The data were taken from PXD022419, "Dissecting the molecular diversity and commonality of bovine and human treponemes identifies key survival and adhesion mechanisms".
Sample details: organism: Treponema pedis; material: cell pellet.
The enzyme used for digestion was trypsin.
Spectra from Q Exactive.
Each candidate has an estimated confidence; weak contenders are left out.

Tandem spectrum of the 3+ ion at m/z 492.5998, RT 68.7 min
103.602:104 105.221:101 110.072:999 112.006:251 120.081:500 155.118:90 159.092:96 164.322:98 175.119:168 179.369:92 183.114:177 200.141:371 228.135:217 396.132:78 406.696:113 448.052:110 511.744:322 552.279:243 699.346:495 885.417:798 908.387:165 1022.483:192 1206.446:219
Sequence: LNLIHWFFTER, probability 99%
Formula: C72H102N18O16
Precursor error: +3.7 ppm
Bonds covered: 6 of 10
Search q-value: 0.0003
Protein: Uncharacterized protein (TPE_0577, S5ZYF6)
Position in protein: 161-171
Fragment annotation:
| m/z | ion |
|---|---|
| 110.072 | immonium H |
| 120.081 | immonium F |
| 159.092 | immonium W |
| 175.119 | y1+ |
| 200.141 | a2+ |
| 228.135 | b2+ |
| 511.744 | y7++ |
| 552.279 | y4+ |
| 699.346 | y5+ |
| 885.417 | y6+ |
| 1022.483 | y7+ |